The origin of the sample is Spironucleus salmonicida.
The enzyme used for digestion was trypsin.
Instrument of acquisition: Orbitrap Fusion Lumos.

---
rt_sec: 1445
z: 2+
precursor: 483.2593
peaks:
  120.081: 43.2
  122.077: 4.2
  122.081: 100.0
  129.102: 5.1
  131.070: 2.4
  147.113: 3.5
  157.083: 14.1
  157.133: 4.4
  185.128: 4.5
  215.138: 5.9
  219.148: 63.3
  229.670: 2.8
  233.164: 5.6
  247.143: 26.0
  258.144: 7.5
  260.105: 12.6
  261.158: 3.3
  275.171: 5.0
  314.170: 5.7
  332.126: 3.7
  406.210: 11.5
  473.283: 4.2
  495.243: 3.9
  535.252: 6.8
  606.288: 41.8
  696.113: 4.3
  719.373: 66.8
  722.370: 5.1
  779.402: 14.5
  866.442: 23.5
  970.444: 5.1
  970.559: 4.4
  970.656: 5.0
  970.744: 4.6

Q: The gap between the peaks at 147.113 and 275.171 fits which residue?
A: The two peaks differ by 128.058; this matches glutamine (Q), residue mass 128.059.

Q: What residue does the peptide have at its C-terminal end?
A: It is lysine (K).

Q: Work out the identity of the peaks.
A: 120.08 F immonium | 129.10 y1-H2O+ | 147.11 y1+ | 157.13 internal-LA-CO | 185.13 internal-LA | 219.15 a2+ | 233.16 internal-FL-CO | 247.14 b2+ | 258.14 y2-NH3+ | 260.11 internal-MQ | 261.16 internal-FL | 275.17 y2+ | 314.17 internal-LAE | 332.13 internal-AEM | 406.21 y3+ | 535.25 y4+ | 606.29 y5+ | 719.37 y6+ | 866.44 y7+

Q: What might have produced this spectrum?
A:
1. VFLAEMQK 0.99

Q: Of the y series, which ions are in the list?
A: y1, y2, y3, y4, y5, y6 and y7.

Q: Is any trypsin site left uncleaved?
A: Missed sites: 0.

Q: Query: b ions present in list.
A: b2.